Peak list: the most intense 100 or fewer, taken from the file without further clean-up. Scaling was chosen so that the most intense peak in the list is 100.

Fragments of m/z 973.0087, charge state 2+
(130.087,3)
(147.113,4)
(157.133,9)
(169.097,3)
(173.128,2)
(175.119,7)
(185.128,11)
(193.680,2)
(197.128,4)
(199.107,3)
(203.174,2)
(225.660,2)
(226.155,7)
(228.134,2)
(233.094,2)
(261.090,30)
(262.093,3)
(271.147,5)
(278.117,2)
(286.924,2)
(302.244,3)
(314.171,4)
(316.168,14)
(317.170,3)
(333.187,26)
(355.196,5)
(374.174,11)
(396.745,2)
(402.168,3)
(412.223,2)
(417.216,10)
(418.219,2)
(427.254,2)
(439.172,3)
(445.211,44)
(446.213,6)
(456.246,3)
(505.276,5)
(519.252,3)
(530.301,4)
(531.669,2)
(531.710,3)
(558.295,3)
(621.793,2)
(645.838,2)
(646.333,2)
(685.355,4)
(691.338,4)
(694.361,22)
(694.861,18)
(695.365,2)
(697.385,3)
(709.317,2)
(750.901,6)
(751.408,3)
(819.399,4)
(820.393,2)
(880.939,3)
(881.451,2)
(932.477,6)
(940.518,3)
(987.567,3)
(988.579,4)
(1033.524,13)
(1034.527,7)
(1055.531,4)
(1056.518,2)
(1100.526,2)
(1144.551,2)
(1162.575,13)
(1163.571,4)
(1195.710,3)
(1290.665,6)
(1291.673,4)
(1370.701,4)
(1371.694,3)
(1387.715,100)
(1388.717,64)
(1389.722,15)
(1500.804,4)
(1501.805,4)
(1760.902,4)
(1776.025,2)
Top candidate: AIMEIPKETLQTAADGTR
Assignment confidence: confident
Formula: C82H141N23O29S
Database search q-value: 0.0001
Organism: Mus musculus
Fragment annotation: {"175.119": "y1", "333.187": "y3", "519.252": "y5", "691.338": "y7", "819.399": "y8", "932.477": "y9", "1033.524": "y10", "1162.575": "y11", "1290.665": "y12", "645.838": "y12++", "1387.715": "y13", "694.361": "y13++", "1500.804": "y14", "750.901": "y14++", "880.939": "y16++", "185.128": "b2", "316.168": "b3", "445.211": "b4", "558.295": "b5", "1144.551": "y11-H2O", "1370.701": "y13-NH3", "685.355": "y13-H2O++", "157.133": "a2", "417.216": "a4", "530.301": "a5", "226.155": "int(PK)", "233.094": "int(ME-CO)", "261.090": "int(ME)", "355.196": "int(PKE)", "374.174": "int(IME)", "456.246": "int(PKET)", "697.385": "int(PKETLQ)", "262.093": "int(ME) isotope", "317.170": "b3 isotope", "418.219": "a4 isotope", "446.213": "b4 isotope", "646.333": "y12++ isotope", "694.861": "y13++ isotope", "695.365": "y13++ 2nd isotope", "751.408": "y14++ isotope", "1034.527": "y10 isotope", "1163.571": "y11 isotope", "1291.673": "y12 isotope", "1371.694": "y13-NH3 isotope", "1388.717": "y13 isotope", "1389.722": "y13 2nd isotope", "1501.805": "y14 isotope"}

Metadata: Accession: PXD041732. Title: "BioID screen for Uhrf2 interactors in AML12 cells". Derived from Mus musculus. Sample details: strain: AML12; material: hepatocyte cell line cells; genotype: doxycycline-inducible Uhrf2-BioID; treatment: doxycycline + MG-132; dose: doxycycline 10 ug/ml, MG-132 5 uM; medium: DMEM, 10% FBS, 1% penicillin/streptomycin, 50 uM biotin; extract: streptavidin pull-down of biotinylated proteins. Proteins were digested with trypsin. Data acquired on Q Exactive HF.